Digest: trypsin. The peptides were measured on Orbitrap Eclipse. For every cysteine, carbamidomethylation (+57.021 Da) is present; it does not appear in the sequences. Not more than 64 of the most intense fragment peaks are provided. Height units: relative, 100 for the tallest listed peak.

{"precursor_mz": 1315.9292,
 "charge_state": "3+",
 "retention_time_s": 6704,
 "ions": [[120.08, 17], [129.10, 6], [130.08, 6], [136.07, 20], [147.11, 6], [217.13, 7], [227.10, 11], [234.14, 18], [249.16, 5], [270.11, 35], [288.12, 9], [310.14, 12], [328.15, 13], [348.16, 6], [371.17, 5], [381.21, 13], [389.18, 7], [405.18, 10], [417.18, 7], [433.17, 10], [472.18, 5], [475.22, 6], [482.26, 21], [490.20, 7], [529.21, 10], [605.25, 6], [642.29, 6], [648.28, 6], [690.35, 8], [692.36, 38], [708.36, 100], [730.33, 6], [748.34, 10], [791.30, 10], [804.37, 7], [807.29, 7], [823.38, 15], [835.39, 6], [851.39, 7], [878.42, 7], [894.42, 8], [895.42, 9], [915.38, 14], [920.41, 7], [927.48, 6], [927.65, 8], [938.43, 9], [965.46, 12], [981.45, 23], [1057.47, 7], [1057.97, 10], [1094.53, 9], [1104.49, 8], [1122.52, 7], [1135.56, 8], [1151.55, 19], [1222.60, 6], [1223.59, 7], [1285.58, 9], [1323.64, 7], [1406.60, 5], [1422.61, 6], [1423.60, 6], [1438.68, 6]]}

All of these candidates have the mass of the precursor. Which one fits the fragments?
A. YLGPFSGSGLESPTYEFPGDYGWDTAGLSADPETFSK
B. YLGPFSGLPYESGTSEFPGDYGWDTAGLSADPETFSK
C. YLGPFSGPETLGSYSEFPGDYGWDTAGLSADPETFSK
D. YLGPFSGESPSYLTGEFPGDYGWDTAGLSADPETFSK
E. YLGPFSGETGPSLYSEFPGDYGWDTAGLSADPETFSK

D.

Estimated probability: 0.99
Matched peaks: y1 +K (147.11), y2 +S (234.14), y3 +F (381.21), y4 +T (482.26), y6 +PE (708.36), y7 +D (823.38), y8 +A (894.42), y9 +S (981.45), y10 +L (1094.53), y11 +G (1151.55), y12 +A (1222.60), y13 +T (1323.64), y14 +D (1438.68), y20^2 (1057.47), b8 (851.39), b9 +S (938.43), b11 +PS (1122.52), b12 +Y (1285.58), y1-H2O (129.10), y1-NH3 (130.08), y6-H2O (690.35), y15-NH3^2 (804.37), b9-H2O (920.41), b11-H2O (1104.49), a2 (249.16), int PE (227.10), int PGD (270.11), int TGE (288.12), int PET-H2O (310.14), int PET (328.15), int PSY (348.16), int GPFS (389.18), int FPGD (417.18), int PGDY (433.17), int PETF (475.22), F immonium (120.08), Y immonium (136.07), y20^2+i (1057.97), y12+i (1223.59)